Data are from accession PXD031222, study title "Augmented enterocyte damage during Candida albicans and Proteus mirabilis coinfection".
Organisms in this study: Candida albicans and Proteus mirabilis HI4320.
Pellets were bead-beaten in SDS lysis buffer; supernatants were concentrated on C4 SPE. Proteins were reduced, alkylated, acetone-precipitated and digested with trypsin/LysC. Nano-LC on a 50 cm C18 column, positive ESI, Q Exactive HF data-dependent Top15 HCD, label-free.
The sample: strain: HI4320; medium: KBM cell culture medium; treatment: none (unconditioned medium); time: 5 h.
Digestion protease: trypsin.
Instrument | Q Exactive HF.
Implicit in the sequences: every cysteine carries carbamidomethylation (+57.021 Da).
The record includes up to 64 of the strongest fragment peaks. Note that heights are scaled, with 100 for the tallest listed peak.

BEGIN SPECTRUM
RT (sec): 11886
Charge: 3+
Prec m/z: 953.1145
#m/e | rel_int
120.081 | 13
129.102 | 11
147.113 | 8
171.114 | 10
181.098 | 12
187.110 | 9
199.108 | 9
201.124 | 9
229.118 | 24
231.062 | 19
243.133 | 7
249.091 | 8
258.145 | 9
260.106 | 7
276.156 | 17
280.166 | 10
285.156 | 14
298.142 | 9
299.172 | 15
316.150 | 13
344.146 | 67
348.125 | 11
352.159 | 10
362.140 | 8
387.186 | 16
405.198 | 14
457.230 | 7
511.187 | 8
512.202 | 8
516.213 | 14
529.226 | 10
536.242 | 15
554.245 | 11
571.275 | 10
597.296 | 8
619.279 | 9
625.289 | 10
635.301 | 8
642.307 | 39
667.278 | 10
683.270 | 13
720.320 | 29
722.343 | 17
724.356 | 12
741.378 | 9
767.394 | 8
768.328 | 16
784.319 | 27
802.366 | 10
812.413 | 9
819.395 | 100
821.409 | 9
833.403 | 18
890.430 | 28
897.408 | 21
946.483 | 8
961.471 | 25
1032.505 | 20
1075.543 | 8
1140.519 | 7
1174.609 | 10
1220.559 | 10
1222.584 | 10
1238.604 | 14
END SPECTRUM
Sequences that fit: {"DDILNAVAEMSVM(+15.99)DVVELITM(+15.99)MEEK": "tentative", "DDILNAVAEM(+15.99)SVMDVVELITM(+15.99)MEEK": "tentative"}
Species: Proteus mirabilis
Labelled peaks, taking the likeliest candidate: 129.10 y(1)-H2O, 147.11 y(1), 231.06 b(2), 258.15 y(2)-H2O, 260.11 y(4)-NH3^2, 276.16 y(2), 285.16 int(NAV), 299.17 int(LNA), 316.15 a(3), 344.15 b(3), 348.13 int(EMS), 362.14 int(VM(+15.99)D), 387.19 y(3)-H2O, 405.20 y(3), 457.23 b(4), 536.24 y(4), 554.25 b(5)-NH3, 571.28 b(5), 619.28 y(5)-CH4SO, 625.29 b(6)-NH3, 642.31 b(6), 683.27 y(5), 720.32 y(6)-CH4SO, 724.36 b(7)-NH3, 741.38 b(7), 784.32 y(6), 812.41 b(8), 897.41 y(7), 1075.54 y(9)-CH4SO, 1174.61 y(10)-CH4SO, 1238.60 y(10)
Likely co-fragmented peptide: GNPTVEAEVHLEGGFVGMAAAPSGASTGSR (3+), giving 722.34 y(8), 819.40 y(9), 890.43 y(10), 961.47 y(11), 1032.51 y(12)